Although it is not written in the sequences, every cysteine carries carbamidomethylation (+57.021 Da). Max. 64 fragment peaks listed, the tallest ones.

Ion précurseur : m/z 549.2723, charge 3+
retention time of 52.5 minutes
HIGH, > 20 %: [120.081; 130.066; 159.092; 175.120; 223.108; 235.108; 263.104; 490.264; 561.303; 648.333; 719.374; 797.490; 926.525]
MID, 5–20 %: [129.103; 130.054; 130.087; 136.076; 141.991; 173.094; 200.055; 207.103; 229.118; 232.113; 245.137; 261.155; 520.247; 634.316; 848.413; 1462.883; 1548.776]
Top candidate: EAEQVIQEASASIDR
How sure: high, 90%
Molecular formula: C67H112N20O28 | Monoisotopic mass: 1644.7955 Da | Explained intensity: 23% | Bond coverage: 6 of 14 | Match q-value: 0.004 | Protein match: DNA, SC111 (AO090701000867, Q2U7E8) | Taxon: Aspergillus oryzae | Residues the ladder does not order: E1-Q7, S12-D14
Annotated peaks:
y1 +R: 175.120
y4 +SID: 490.264
y5 +A: 561.303
y6 +S: 648.333
y7 +A: 719.374
y8 +E: 848.413
a2: 173.094

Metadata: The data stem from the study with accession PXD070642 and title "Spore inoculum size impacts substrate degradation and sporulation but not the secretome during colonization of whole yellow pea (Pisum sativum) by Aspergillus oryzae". Species in the dataset: Lathyrus oleraceus and Aspergillus oryzae RIB40. Sample details: material: aqueous extract of colonized pea; time: 7 days; medium: whole yellow pea (solid-state fermentation). Digestion of the proteins employed trypsin. Instrument of acquisition: Orbitrap Exploris 480.